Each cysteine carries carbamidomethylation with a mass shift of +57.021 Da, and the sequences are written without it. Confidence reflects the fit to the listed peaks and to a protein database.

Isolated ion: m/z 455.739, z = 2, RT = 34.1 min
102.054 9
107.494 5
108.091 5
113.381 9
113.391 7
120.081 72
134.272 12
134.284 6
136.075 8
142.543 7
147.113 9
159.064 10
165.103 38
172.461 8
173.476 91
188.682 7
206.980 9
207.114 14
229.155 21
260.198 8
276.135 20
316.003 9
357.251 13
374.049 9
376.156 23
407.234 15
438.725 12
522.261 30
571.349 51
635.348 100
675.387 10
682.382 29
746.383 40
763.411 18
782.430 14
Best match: FQIDM(ox)IK, probability 99%
Mods: oxidation on M5
Chemical formula: C41H67N9O12S
Calculated mass: 909.4630 Da
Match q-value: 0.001
Protein: Inosine-5'-monophosphate dehydrogenase (gua1, B6K0A5)
Residues: 287-293
Organism: Schizosaccharomyces japonicus
Observed mass: 909.463 Da
Assignments: 635.35 is y5; 120.08 is immonium F; 571.35 is y5-CH4SO; 746.38 is y6-NH3; 522.26 is y4; 376.16 is int(IDM(ox)); 276.14 is b2; 763.41 is y6; 407.23 is y3; 147.11 is y1; 260.20 is y2

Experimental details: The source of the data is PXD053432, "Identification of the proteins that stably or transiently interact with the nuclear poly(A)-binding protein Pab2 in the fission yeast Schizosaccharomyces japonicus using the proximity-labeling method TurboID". Sample source (organism): Schizosaccharomyces japonicus. Sample details: material: vegetative cells; genotype: parental strain (untagged); treatment: no bait (parental control); extract: streptavidin enrichment of biotinylated proteins. Protein cleavage by trypsin. These are HCD spectra acquired on Orbitrap Fusion.